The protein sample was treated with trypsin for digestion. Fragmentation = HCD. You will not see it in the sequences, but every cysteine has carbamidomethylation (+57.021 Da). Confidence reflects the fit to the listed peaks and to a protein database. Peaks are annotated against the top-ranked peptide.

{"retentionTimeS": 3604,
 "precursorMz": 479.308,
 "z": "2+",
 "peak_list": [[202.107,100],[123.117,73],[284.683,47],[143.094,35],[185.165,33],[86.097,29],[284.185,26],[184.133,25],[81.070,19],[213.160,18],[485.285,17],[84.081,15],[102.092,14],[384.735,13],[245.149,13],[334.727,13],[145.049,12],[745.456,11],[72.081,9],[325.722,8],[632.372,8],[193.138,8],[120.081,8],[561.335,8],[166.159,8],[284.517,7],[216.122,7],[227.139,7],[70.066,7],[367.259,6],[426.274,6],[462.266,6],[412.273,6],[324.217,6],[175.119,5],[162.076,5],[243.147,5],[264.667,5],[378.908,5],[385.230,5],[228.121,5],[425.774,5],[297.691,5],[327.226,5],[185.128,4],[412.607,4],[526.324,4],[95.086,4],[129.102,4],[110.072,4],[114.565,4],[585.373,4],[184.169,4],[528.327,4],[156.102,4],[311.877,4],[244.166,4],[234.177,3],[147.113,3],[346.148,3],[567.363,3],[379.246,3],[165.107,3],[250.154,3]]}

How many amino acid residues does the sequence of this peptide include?
Length: 9 residues.

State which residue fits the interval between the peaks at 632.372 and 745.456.
The distance between the peaks is 113.084, which fits the residue mass of leucine or isoleucine (L/I), 113.084.

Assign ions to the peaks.
175.119  y1
462.266  y4
561.335  y5
632.372  y6
745.456  y7
213.160  b2
185.165  a2
72.081  V immonium
86.097  L/I immonium

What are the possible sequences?
LVLAVSSLR
Confidence: secure

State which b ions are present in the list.
b2.

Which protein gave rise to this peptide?
Protein mono-ADP-ribosyltransferase PARP12 (Parp12, Q8BZ20), residues 74 to 82.